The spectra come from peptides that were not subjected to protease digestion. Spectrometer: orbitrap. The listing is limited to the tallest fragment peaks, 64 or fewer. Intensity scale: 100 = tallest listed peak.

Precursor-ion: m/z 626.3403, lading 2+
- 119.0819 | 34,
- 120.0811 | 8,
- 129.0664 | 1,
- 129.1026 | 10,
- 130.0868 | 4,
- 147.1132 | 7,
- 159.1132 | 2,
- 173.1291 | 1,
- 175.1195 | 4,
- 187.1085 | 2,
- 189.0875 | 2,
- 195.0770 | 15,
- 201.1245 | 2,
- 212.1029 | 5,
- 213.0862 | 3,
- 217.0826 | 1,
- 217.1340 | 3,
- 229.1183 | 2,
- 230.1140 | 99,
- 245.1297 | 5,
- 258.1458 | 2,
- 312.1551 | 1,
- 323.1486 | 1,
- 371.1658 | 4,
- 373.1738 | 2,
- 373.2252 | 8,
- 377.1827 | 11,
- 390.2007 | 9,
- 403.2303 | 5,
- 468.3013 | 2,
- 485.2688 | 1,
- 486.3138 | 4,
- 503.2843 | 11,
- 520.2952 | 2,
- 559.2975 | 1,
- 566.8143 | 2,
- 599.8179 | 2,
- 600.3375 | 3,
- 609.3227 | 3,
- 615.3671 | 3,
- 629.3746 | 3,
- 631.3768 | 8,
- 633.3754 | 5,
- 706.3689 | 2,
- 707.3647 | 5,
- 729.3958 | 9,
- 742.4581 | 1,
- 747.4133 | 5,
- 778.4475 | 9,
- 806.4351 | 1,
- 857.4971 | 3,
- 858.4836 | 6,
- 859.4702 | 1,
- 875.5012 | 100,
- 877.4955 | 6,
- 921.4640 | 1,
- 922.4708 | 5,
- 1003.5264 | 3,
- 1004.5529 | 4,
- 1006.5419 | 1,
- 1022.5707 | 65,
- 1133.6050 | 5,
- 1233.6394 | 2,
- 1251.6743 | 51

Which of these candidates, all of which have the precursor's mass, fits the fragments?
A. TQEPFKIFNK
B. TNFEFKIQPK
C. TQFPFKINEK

Answer: C
How many b and y ions match? 3 for A, 1 for B and 9 for C.

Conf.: very strong
Peak labels:
875.5012 y7
230.1140 b2
1022.5707 y8
1251.6743 prec
377.1827 b3
503.2843 y4
129.1026 y1-H2O
778.4475 y6
390.2007 y3
729.3958 internal PFKINE
631.3768 y5
373.2252 internal PFK
120.0811 imm(F)
147.1132 y1
1133.6050 y9-NH3
212.1029 b2-H2O
245.1297 internal FP
1004.5529 y8-H2O
130.0868 y1-NH3
217.1340 internal FP-CO
857.4971 y7-H2O
213.0862 b2-NH3
258.1458 y2-H2O
520.2952 internal FPFK
373.1738 y3-NH3
566.8143 y9-H2O^2
485.2688 y4-H2O